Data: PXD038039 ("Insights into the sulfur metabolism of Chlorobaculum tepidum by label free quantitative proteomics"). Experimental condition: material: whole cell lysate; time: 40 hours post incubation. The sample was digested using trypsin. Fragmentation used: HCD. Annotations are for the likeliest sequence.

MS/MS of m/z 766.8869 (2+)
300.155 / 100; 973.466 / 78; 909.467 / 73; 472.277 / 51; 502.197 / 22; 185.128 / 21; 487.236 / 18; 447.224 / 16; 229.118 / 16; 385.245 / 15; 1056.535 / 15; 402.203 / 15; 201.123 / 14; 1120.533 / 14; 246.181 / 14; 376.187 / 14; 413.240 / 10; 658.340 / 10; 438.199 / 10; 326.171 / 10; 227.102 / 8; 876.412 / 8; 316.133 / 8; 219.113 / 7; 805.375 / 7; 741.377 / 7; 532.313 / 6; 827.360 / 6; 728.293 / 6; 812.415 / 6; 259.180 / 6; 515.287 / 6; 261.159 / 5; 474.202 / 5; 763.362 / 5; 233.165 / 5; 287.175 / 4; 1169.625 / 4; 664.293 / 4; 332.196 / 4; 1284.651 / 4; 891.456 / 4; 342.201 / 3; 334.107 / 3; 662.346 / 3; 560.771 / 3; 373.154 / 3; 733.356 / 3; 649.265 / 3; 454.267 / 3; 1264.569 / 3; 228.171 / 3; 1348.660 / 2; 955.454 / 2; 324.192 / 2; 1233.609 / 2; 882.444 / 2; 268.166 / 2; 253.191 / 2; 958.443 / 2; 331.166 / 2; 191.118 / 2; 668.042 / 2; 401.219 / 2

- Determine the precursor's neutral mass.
  1531.759 Da [(m/z − 1.00728) × 2].

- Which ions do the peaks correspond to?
  y2 +VK at 246.18, y4 +PE at 472.28, y6 +GE at 658.34, y7 +M[+15.9949] at 805.38, y8 +A at 876.41, y9 +P at 973.47, y9++ at 487.24, y10 +F at 1120.53, y10++ at 560.77, y11 +L at 1233.61, b2 +AL at 185.13, b3 +D at 300.16, b4 +L at 413.24, y2-H2O at 228.17, y4-H2O at 454.27, y7-CH4SO at 741.38, y8-CH4SO at 812.42, y9-CH4SO at 909.47, y9-H2O at 955.45, y10-CH4SO at 1056.54, y11-CH4SO at 1169.63, y12-CH4SO at 1284.65, a4 at 385.25, LD-CO internal at 201.12, EP internal at 227.10, LD internal at 229.12, LF-CO internal at 233.17, LF internal at 261.16, PAM[+15.9949] internal at 316.13, PEV internal at 326.17, M[+15.9949]GE internal at 334.11, LDL internal at 342.20, PAM[+15.9949]G internal at 373.15, DLF internal at 376.19, PAM[+15.9949]GE internal at 502.20

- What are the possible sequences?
  ALDLFPAM[+15.9949]GEPEVK [near certain, 99%]

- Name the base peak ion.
  The ion at m/z 300.155 is b3, corresponding to the first 3 residues (ALD), charge 1+.

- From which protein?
  Probable glycine dehydrogenase (decarboxylating) subunit 1 (gcvPA, Q8KC05), residues 39 to 52.

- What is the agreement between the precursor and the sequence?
  We calculate m/z 766.8869, so the error is 0.0 ppm.

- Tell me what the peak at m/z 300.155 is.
  For m/z 300.155, the assignment is b3: the first 3 residues (ALD), charge 1+.